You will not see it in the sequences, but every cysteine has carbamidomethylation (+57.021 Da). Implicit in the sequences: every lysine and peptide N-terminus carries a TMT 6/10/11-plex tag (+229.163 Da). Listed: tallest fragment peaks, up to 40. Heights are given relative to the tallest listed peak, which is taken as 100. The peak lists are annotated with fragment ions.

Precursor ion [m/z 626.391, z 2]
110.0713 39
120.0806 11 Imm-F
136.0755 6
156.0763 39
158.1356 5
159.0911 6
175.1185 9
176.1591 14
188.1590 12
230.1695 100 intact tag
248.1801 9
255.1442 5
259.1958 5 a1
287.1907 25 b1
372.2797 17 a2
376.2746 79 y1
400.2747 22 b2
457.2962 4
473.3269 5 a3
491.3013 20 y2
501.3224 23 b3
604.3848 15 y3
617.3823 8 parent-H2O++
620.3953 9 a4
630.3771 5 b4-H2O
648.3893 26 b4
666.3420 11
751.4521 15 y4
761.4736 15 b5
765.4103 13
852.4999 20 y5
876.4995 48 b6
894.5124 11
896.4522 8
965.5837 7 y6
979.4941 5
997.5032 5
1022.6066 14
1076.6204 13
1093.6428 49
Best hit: GLTFIDK
Estimated probability: 99%
Next best: n/a
Modifications: only the fixed ones | Elemental formula: C53[13C]8H100N10[15N]2O15 | Monoisotopic mass: 1250.7640 Da | Matched intensity: 63% | Bonds covered: 6 of 6 | Taxon: Nematostella vectensis | Residues whose order the peaks leave open: none

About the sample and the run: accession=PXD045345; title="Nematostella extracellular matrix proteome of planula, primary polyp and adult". The sample was taken from Nematostella vectensis. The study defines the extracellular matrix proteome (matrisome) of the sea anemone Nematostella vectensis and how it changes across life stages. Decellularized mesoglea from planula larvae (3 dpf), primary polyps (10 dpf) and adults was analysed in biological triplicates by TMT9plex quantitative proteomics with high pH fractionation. Experimental condition: material: decellularized mesoglea (extracellular matrix). Digestion protease: trypsin. Spectra from Q Exactive.